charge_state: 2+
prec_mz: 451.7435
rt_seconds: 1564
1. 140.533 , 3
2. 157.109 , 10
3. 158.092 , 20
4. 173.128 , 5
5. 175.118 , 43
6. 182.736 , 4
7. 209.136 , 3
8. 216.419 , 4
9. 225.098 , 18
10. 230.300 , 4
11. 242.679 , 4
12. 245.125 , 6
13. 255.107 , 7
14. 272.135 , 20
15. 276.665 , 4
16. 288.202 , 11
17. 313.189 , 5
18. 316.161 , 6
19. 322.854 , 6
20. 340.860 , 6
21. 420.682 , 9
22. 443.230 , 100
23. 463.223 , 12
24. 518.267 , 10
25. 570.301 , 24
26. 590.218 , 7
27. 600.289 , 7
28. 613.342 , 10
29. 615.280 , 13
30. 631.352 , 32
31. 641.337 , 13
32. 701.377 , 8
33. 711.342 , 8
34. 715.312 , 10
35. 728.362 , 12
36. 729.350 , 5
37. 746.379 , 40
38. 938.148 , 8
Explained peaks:
m/z 157.11: y1-H2O
m/z 158.09: y1-NH3
m/z 175.12: y1
m/z 245.13: y2-NH3
m/z 255.11: b2-NH3
m/z 272.14: b2
m/z 316.16: y3-NH3
m/z 443.23: precursor-NH3²⁺
m/z 518.27: y5
m/z 570.30: b5
m/z 613.34: y6-H2O
m/z 631.35: y6
m/z 641.34: b6
m/z 711.34: b7-NH3
m/z 728.36: b7
m/z 729.35: y7-NH3
m/z 746.38: y7
Candidate: RDLGQASR, probability 99%
Modifications: none | Elemental formula: C35H63N15O13 | Theoretical neutral mass: 901.4730 Da | Precursor mass error: -0.6 ppm | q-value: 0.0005 | Observed mass: 901.472 Da | Order taken from the database: G4-Q5

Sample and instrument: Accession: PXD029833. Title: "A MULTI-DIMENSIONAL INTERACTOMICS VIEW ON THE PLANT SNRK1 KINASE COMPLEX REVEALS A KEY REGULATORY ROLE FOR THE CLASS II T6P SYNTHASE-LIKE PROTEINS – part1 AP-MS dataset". Derived from Arabidopsis thaliana. Protein digestion was performed with trypsin.